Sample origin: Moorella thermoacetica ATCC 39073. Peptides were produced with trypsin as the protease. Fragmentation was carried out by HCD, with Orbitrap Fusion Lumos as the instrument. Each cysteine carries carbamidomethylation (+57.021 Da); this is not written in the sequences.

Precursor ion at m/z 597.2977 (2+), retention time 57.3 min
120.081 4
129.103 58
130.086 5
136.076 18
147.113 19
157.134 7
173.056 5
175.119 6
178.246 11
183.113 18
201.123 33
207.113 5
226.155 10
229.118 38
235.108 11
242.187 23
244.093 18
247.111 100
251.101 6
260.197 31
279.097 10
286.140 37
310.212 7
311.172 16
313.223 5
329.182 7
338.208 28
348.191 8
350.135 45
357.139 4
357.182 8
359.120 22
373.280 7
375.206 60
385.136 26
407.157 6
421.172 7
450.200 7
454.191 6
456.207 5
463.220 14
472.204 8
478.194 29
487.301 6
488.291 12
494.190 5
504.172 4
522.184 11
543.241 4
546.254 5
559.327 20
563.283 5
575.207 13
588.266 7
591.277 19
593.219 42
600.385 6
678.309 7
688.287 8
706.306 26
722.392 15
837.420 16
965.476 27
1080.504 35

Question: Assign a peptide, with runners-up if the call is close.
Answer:
1) IDGADYAIKPM, near certain, 99%

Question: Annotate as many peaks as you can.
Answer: 136.08 immonium Y; 173.06 internal-DG; 201.12 a2; 207.11 internal-YA-CO; 226.16 internal-KP; 229.12 b2; 235.11 internal-YA; 242.19 internal-IK; 244.09 internal-DGA; 247.11 y2; 251.10 internal-DY-CO; 279.10 internal-DY; 286.14 b3; 313.22 internal-AIK; 348.19 internal-YAI; 350.14 internal-ADY; 359.12 internal-DGAD; 375.21 y3; 407.16 internal-GADY; 421.17 internal-ADYA; 454.19 b5-H2O; 463.22 internal-DYAI; 472.20 b5; 488.29 y4; 559.33 y5; 678.31 a7; 688.29 b7-H2O; 706.31 b7; 722.39 y6; 837.42 y7; 965.48 y9; 1080.50 y10

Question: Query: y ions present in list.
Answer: y2, y3, y4, y5, y6, y7, y9 and y10.